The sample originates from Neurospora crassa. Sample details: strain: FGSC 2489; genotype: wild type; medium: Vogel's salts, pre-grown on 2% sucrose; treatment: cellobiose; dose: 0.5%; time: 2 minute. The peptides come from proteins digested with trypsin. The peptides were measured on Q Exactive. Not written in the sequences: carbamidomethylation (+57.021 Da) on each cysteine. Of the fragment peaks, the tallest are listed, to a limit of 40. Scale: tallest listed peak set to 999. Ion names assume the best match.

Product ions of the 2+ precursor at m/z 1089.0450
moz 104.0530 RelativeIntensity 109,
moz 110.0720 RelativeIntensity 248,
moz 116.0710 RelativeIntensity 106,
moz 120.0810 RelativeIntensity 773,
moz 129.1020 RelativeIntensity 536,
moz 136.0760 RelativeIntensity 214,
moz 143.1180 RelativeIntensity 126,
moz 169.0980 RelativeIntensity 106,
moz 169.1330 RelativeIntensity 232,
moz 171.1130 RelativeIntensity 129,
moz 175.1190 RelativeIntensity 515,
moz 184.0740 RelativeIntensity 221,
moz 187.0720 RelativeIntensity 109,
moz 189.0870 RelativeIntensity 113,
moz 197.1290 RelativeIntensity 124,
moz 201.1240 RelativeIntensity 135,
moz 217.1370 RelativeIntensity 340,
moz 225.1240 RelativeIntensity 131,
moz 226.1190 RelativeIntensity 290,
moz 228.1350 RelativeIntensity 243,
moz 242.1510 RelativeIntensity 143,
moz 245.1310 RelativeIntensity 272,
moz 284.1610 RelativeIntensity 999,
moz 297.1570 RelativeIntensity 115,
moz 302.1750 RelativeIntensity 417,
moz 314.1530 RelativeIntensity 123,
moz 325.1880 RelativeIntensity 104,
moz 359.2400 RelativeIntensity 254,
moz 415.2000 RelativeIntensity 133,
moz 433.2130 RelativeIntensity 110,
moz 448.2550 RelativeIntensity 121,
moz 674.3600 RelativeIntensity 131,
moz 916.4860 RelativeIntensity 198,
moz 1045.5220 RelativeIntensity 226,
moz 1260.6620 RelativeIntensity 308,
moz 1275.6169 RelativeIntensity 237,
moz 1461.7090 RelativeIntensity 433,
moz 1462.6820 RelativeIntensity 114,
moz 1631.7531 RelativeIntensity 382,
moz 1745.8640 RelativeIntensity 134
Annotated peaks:
- imm(M), 104.0530
- y1, 175.1190
- b2, 189.0870
- int GLG, 228.1350
- b3-H2O, 284.1610
- b3, 302.1750
- y3, 359.2400
- b4-H2O, 415.2000
- b4, 433.2130
- y5, 674.3600
- y7, 916.4860
- y8, 1045.5220
- y10, 1275.6169
- y12, 1461.7090
Peptide call: TSIMLGLGETEEELWEALR [99%]
PTMs: none
Calculated mass: 2176.0722 Da
Precursor mass error: +1.5 ppm
Intensity explained: 42%
Taxon: Neurospora crassa
Observed mass: 2176.075 Da
Residues whose order the peaks leave open: T1-S2, L5-L7, G8-E9, T10-E11, E13-L14, W15-E16, A17-L18